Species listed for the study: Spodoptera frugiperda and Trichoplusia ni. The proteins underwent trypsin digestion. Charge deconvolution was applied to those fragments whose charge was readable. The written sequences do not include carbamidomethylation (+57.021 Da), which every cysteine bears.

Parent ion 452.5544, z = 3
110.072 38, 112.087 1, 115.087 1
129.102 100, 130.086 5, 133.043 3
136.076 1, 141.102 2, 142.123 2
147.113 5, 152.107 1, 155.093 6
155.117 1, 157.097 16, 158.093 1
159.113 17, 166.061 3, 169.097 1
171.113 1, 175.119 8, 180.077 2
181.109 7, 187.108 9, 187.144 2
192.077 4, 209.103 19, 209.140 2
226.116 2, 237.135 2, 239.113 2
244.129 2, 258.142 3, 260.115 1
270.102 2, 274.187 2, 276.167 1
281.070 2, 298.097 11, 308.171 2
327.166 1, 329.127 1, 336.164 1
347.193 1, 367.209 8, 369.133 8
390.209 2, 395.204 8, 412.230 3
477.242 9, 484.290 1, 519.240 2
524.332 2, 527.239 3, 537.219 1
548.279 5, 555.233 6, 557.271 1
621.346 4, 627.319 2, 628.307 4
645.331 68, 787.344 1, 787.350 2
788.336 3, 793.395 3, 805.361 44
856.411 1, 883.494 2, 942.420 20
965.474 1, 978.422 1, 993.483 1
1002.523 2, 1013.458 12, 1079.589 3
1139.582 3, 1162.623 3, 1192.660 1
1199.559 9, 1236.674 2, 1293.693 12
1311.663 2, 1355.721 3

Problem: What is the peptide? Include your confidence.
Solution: GVSVAHCPASNTR [99%]

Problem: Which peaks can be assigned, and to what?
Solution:
  175.119 y1 +R
  276.167 y2 +T
  390.209 y3 +N
  477.242 y4 +S
  548.279 y5 +A
  645.331 y6 +P
  805.361 y7 +C
  942.420 y8 +H
  1013.458 y9 +A
  1199.559 y11 +SV
  157.097 b2 +GV
  244.129 b3 +S
  158.093 y1-NH3
  627.319 y6-H2O
  628.307 y6-NH3
  787.350 y7-H2O
  788.336 y7-NH3
  226.116 b3-H2O
  129.102 a2
  141.102 int PA-CO
  159.113 int VS-CO
  169.097 int PA
  171.113 int VA
  181.109 int AH-CO
  187.108 int VS
  209.103 int AH
  270.102 int HC-CO
  298.097 int HC
  308.171 int VAH
  329.127 int CPA
  369.133 int AHC
  395.204 int SVAH
  110.072 immonium H
  112.087 immonium R-NH3
  133.043 immonium C(cam)

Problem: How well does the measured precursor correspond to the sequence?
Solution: Calculated m/z 452.5543 implies an error of +0.1 ppm.

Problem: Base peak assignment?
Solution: The m/z 129.102 peak is a2, meaning the first 2 residues (GV), charge 1+, minus CO.

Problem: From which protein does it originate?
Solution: Guanine deaminase (LOC126911699, A0A9R0E028, Spodoptera frugiperda), residues 288 to 300 (not unique: other genes encoding it, 3).

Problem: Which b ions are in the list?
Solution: b2 and b3.